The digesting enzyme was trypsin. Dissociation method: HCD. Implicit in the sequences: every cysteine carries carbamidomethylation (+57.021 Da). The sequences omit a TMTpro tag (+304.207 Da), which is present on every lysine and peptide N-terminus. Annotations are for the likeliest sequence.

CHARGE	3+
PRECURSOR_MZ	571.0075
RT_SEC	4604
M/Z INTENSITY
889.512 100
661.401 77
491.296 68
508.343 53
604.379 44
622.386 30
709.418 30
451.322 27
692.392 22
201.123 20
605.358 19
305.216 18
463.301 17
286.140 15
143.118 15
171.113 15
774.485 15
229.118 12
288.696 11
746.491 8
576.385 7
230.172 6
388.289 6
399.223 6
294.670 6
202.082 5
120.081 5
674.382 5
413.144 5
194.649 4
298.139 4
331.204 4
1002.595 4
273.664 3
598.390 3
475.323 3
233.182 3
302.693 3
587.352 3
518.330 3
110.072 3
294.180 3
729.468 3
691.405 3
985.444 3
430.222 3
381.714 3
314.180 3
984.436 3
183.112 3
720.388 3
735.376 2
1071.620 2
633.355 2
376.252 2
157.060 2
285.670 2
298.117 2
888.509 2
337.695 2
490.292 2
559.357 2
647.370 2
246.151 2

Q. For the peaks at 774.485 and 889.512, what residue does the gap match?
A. Subtraction gives 115.027, which matches the residue mass of aspartate (D) (115.027).

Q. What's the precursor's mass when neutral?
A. 1710.001 Da = 3 × (m/z − 1.00728).

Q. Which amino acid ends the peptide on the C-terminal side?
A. K = lysine.

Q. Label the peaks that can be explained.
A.
ion	m/z
y1 +K	451.322
y2 +G	508.343
y3 +N	622.386
y4 +S	709.418
b1 +W	491.296
b2 +I	604.379
b3 +G	661.401
b4 +L	774.485
b5 +D	889.512
b6 +L	1002.595
y3-17	605.358
y4-18	691.405
y4-17	692.392
b7-18	1071.620
a1	463.301
a2	576.385
a4	746.491
int. IG-28	143.118
int. IG	171.113
int. LS-18	183.112
int. LS	201.123
int. SN	202.082
int. LD	229.118
int. GLD	286.140
int. IGLD	399.223
cleaved tag	305.216

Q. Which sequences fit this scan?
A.
* WIGLDLSNGK [99%]